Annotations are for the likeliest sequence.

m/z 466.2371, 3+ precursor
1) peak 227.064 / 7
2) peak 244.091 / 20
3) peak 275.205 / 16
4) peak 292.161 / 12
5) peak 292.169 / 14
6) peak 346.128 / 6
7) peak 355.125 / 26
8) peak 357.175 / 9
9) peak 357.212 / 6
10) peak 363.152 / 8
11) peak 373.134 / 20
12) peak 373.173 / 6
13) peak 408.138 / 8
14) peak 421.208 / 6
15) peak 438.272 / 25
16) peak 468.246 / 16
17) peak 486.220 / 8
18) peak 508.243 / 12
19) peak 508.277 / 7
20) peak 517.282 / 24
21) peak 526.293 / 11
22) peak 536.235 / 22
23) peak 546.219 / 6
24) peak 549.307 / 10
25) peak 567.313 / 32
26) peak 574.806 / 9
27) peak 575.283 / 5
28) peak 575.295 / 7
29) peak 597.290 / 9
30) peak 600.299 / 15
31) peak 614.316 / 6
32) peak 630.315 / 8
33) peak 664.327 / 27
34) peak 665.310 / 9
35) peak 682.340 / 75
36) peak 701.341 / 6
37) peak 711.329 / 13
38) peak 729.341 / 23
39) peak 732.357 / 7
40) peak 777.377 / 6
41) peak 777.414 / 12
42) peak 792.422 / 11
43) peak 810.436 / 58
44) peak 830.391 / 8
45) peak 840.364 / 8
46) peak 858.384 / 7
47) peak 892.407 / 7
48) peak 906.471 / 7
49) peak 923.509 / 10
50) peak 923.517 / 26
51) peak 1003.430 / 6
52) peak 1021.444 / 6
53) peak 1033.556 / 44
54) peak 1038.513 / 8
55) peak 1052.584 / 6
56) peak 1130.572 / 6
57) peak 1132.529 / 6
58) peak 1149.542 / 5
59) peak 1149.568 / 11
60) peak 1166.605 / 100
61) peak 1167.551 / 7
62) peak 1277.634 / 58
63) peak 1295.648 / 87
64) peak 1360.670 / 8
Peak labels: 275.205 (y2), 438.272 (y3), 567.313 (y4), 682.340 (y5), 810.436 (y6), 923.517 (y7), 526.293 (y8(2+)), 1166.605 (y9), 1295.648 (y10), 346.128 (b3), 830.391 (b7), 549.307 (y4-H2O), 664.327 (y5-H2O), 665.310 (y5-NH3), 792.422 (y6-H2O), 517.282 (y8-H2O(2+)), 1149.568 (y9-NH3), 574.806 (y9-H2O(2+)), 575.295 (y9-NH3(2+)), 1277.634 (y10-H2O), 244.091 (DQ internal), 355.125 (EDQ-H2O internal), 357.175 (DQL internal), 357.212 (LKD internal), 373.134 (EDQ internal), 373.173 (KDE internal), 408.138 (DEY internal), 421.208 (EYK internal), 486.220 (EDQL internal), 536.235 (KDEY internal)
First choice: TEDQLKDEYKK (confidence 99%)
PTMs: none
Elemental formula: C60H97N15O23
Calculated monoisotopic mass: 1395.6882 Da
Backbone bonds with an ion: 9 of 10
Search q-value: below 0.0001

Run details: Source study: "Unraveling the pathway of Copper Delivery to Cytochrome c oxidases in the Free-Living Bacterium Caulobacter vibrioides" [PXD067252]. Sample origin: Caulobacter vibrioides NA1000. The sample: strain: NA1000; material: whole cells. Digest: trypsin. Source instrument: timsTOF Pro.